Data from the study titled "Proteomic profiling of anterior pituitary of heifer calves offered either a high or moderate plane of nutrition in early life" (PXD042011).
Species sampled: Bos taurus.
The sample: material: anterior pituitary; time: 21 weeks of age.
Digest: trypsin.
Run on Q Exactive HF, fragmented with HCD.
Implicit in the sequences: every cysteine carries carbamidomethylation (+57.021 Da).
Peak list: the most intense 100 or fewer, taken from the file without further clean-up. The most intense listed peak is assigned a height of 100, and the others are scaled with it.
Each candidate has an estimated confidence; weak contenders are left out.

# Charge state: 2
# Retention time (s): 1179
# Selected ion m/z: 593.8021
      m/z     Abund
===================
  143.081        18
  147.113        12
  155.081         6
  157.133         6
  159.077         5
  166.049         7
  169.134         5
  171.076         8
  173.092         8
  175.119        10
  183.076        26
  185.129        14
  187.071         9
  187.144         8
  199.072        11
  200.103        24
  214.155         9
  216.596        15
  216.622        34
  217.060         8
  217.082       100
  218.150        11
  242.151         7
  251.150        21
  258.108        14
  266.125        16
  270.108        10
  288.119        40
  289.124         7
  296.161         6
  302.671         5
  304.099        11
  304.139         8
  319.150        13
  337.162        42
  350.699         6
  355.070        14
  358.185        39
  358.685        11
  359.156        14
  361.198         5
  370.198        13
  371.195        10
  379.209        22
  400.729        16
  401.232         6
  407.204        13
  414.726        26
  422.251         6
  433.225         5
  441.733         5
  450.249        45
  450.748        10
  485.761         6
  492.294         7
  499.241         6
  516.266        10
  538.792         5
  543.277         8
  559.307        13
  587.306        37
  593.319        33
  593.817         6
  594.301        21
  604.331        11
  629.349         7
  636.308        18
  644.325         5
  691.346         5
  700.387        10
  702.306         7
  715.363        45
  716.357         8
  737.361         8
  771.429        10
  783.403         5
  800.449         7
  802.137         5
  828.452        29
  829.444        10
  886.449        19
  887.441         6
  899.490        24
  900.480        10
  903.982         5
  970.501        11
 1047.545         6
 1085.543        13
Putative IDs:
* DAATLEPPSSAK	highly likely, 95%
Chemical formula: C50H83N13O20
Calculated mass: 1185.5877 Da
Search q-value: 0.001
Source protein: DNA polymerase zeta catalytic subunit (REV3L, E1BPY8)
Position in protein: 564-575
Species: Bos taurus
Ions assigned: y7 715.363, y7++ 358.185, y8 828.452, y8++ 414.726, b3 258.108, b4 359.156, y1 147.113, y7++ isotope 358.685, y2 218.150, b2 187.071, a2 159.077